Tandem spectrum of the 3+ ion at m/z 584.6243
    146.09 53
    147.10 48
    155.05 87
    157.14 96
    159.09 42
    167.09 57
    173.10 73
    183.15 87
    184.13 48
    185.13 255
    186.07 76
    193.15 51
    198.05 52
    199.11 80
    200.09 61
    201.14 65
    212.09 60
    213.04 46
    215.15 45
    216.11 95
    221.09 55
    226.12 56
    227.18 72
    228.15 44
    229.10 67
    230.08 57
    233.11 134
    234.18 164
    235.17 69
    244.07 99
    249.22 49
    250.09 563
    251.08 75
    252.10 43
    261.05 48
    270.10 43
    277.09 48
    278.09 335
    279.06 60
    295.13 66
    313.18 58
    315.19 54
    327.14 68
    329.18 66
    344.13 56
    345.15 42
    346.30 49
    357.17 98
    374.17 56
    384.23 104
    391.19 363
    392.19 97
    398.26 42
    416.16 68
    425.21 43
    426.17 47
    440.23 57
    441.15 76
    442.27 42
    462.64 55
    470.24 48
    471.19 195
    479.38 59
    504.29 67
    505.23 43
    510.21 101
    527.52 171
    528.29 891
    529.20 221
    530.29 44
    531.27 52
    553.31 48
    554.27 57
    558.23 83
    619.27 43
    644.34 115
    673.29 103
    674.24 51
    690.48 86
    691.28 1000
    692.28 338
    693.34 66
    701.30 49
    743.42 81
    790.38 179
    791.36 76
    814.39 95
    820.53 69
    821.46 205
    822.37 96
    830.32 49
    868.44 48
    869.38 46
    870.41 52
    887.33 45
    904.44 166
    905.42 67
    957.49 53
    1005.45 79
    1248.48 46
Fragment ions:
m/z 185.13: y1+
m/z 313.18: y2+
m/z 157.14: y2++
m/z 384.23: y3+
m/z 471.19: y4+
m/z 528.29: y5+
m/z 691.28: y6+
m/z 790.38: y7+
m/z 904.44: y8+
m/z 1005.45: y9+
m/z 1248.48: y11+
m/z 278.09: b2+
m/z 391.19: b3+
m/z 504.29: b4+
m/z 619.27: b5+
m/z 531.27: b9++
m/z 167.09: y1-H2O+
m/z 295.13: y2-H2O+
m/z 510.21: y5-H2O+
m/z 673.29: y6-H2O+
m/z 558.23: y10-H2O++
m/z 261.05: b2-NH3+
m/z 250.09: a2+
m/z 392.19: b3+ iso1
m/z 529.20: y5+ iso1
m/z 674.24: y6-H2O+ iso1
m/z 692.28: y6+ iso1
m/z 791.36: y7+ iso1
m/z 905.42: y8+ iso1
Match: NYILDQTNVYGSAQR(+10.01) (high, 99%)
PTMs: a heavy SILAC label on R15; Monoisotopic mass: 1750.8514 Da; Bonds covered: 13 of 14

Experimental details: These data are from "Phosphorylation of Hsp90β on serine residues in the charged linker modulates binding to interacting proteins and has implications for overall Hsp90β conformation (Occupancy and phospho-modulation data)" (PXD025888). Material from Homo sapiens was analysed. What were the spectra measured on? Orbitrap Fusion. Fragment m/z values are accurate only to about 0.5.